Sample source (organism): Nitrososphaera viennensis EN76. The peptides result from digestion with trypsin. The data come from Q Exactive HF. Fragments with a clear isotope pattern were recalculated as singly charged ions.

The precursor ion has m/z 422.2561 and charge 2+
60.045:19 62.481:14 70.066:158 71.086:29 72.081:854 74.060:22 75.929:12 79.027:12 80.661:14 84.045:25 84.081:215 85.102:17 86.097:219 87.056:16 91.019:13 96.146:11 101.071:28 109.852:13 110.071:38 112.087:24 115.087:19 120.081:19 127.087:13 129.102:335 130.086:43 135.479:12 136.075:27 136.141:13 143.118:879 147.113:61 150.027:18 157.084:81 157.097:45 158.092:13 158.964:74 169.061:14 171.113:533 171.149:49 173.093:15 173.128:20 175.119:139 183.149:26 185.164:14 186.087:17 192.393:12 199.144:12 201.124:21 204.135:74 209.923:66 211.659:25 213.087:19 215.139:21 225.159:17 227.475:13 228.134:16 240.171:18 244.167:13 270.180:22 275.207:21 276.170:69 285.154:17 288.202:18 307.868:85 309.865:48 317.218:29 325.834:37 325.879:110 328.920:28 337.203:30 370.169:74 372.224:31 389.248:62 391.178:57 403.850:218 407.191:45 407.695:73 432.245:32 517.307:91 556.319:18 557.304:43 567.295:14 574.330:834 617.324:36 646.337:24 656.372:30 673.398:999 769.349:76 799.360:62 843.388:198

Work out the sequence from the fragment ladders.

Precursor: m/z 422.2561; charge: 2+; neutral mass: 842.498 Da.

y fragments, read from the C-terminus, starting with one water and one proton (19.018):
y1 175.119: +156.101 = R
y2 288.202: +113.083 = L/I
y3 389.248: +101.046 = T
y4 517.307: +128.059 = Q
y5 574.330: +57.023 = G
y6 673.398: +99.068 = V
What is left from the last y ion to MH+: 170.11 = tentatively A + V, or G + L/I, order unknown

The b-ion series, read from the N-terminus, with a start of 1.007 (one proton):
b2 171.113: +170.106 = tentatively A + V, or G + L/I, order unknown
b3 270.180: +99.067 = V

Together the steps give {170.106}VGQTLR, with each open stretch written as its mass. Mass does not tell L from I, so L stands for either.

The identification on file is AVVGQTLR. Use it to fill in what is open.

AV accounts for the 170.106 gap (calc. 170.106).
The peptide's calculated mass is 842.497 Da.

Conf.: confident, 99%
Explained peaks:
| m/z | ion |
|---|---|
| 673.40 | y6 |
| 143.12 | a2 |
| 72.08 | imm(V) |
| 574.33 | y5 |
| 171.11 | b2 |
| 129.10 | internal-VG-CO |
| 86.10 | imm(L/I) |
| 175.12 | y1 |
| 517.31 | y4 |
| 389.25 | y3 |
| 171.15 | internal-VV-CO |
| 157.10 | internal-VG |
| 557.30 | y5-NH3 |
| 372.22 | y3-NH3 |
| 337.20 | y6²⁺ |
| 656.37 | y6-NH3 |
| 101.07 | imm(Q) |
| 84.05 | imm(Q-NH3) |
| 112.09 | imm(R-NH3) |
| 74.06 | imm(T) |
| 270.18 | b3 |
| 215.14 | internal-TL |
| 288.20 | y2 |
| 285.15 | internal-VGQ |
| 186.09 | internal-GQ |
| 158.09 | y1-NH3 |
| 199.14 | internal-VV |